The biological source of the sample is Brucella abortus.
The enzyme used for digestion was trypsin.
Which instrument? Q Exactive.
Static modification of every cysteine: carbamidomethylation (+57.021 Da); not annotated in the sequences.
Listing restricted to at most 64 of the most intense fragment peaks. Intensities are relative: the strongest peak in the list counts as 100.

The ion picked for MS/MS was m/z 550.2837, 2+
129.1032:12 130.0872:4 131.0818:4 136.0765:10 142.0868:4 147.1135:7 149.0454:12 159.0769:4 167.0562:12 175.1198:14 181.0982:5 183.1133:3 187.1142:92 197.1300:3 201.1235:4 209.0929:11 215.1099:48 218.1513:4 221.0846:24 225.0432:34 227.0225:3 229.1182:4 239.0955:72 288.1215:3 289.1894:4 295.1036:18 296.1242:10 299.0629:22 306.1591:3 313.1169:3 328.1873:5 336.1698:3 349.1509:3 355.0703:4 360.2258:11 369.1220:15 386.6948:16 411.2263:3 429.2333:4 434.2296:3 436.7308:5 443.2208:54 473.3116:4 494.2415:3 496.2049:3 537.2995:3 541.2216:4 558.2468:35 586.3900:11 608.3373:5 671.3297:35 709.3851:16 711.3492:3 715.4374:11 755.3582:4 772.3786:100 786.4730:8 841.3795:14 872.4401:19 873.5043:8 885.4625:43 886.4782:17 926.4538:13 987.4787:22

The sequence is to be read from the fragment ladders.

The precursor m/z of 550.2837 at charge 2+ translates to a neutral mass of 1098.553 Da.

The y ladder begins at 19.018 (water plus a proton) and is read from the C-terminus:
y1 175.1198: +156.1020 = R
y2 306.1591: +131.0393 = M
y3 443.2208: +137.0617 = H
y4 558.2468: +115.0260 = D
y5 671.3297: +113.0829 = L/I
y6 772.3786: +101.0489 = T
y7 885.4625: +113.0839 = L/I
Remaining mass between the last y ion and MH+: 214.10 = a gap that could be D + V

For the b series, read from the N-terminus and start from a proton (1.007):
b? 328.1873: +327.1800 = an unresolved gap
b? 429.2333: +101.0460 = T

So far the sequence reads {214.10}LTLDHMR, with masses in place of the unread parts. Leu and Ile weigh the same, so both are written L.

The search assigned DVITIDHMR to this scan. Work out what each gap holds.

- DV: calculated 214.095, observed 214.10
The peptide's calculated mass is 1098.549 Da.

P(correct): 99%
Explained peaks: y1 175.1198, y2 306.1591, b3 328.1873, y5^2 336.1698, y6^2 386.6948, b4-18 411.2263, b4 429.2333, y7-18^2 434.2296, y3 443.2208, y4-17 541.2216, y4 558.2468, y5 671.3297, y6-17 755.3582, y6 772.3786, y7 885.4625